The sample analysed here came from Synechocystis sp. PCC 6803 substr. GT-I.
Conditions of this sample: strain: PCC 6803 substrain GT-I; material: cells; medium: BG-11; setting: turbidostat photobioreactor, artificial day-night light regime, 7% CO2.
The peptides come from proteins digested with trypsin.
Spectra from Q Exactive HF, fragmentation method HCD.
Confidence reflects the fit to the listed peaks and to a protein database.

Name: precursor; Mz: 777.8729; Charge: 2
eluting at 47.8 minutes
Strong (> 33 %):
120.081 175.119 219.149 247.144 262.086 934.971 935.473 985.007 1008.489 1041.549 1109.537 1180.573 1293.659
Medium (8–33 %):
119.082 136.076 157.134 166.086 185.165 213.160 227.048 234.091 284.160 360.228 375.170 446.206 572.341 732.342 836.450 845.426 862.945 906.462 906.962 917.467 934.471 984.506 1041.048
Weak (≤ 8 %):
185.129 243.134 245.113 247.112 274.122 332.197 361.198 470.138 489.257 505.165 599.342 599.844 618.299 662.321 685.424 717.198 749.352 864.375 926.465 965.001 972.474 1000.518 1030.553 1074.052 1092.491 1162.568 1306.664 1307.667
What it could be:
#1 TC[Carbamidomethyl]LATYLNEQWR, probability 0.99
Intensity explained: 35%
Protein match: Glutamine--fructose-6-phosphate aminotransferase [isomerizing] (glmS, P72720)
Protein positions: 273-284
Stretches of unproven order: T1-C2
Annotation:
  175.119 y1+ +R
  361.198 y2+ +W
  489.257 y3+ +Q
  618.299 y4+ +E
  732.342 y5+ +N
  845.426 y6+ +L
  1008.489 y7+ +Y
  1109.537 y8+ +T
  1180.573 y9+ +A
  1293.659 y10+ +L
  262.086 b2+ +TC[Carbamidomethyl]
  375.170 b3+ +L
  446.206 b4+ +A
  1162.568 y9-H2O+
  234.091 a2+
  136.076 immonium Y
Another precursor seems to contribute: FYNALM[Oxidation]DAQGIDLDSSASGQGR, 3+, precursor 778.02. Ions: y7+ 662.321, y8+ 749.352, y9+ 864.375, y11+ 1092.491